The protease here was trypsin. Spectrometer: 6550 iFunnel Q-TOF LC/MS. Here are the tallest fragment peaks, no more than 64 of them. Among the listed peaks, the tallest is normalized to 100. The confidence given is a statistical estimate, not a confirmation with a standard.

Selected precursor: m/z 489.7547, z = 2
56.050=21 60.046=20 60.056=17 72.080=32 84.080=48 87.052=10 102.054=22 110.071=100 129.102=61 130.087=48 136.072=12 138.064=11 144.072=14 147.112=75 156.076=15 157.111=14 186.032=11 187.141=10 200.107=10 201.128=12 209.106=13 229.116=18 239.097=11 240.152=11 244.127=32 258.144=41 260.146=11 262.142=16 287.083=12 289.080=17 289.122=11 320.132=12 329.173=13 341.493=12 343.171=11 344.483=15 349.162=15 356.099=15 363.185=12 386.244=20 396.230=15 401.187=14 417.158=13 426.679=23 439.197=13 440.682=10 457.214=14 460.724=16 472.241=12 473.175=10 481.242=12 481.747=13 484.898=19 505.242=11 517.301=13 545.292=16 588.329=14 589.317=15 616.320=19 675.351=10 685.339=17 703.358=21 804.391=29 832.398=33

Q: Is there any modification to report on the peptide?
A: No, there is none to report.

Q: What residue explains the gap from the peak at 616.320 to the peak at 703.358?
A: A gap of 87.038 fits serine (S), residue mass 87.032.

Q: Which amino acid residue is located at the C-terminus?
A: Lysine (K).

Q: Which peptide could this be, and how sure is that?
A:
#1 RVASMASEK: fairly confident

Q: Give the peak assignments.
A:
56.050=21[?] 60.046=20[?] 60.056=17[?] 72.080=32[imm. V] 84.080=48[imm. K-NH3] 87.052=10[?] 102.054=22[imm. E] 110.071=100[?] 129.102=61[y1-H2O] 130.087=48[y1-NH3] 136.072=12[?] 138.064=11[?] 144.072=14[?] 147.112=75[y1] 156.076=15[?] 157.111=14[?] 186.032=11[?] 187.141=10[?] 200.107=10[?] 201.128=12[?] 209.106=13[y4-NH3++] 229.116=18[?] 239.097=11[?] 240.152=11[?] 244.127=32[?] 258.144=41[y2-H2O] 260.146=11[?] 262.142=16[?] 287.083=12[?] 289.080=17[?] 289.122=11[?] 320.132=12[?] 329.173=13[?] 341.493=12[?] 343.171=11[b7-H2O++] 344.483=15[?] 349.162=15[?] 356.099=15[?] 363.185=12[y3] 386.244=20[?] 396.230=15[b4-H2O] 401.187=14[?] 417.158=13[?] 426.679=23[?] 439.197=13[?] 440.682=10[?] 457.214=14[?] 460.724=16[?] 472.241=12[?] 473.175=10[?] 481.242=12[precursor-NH3++] 481.747=13[precursor-NH3++ isotope] 484.898=19[?] 505.242=11[?] 517.301=13[?] 545.292=16[b5] 588.329=14[a6] 589.317=15[?] 616.320=19[b6] 675.351=10[?] 685.339=17[b7-H2O] 703.358=21[b7] 804.391=29[y8-H2O] 832.398=33[b8]

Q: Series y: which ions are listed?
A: y1 and y3.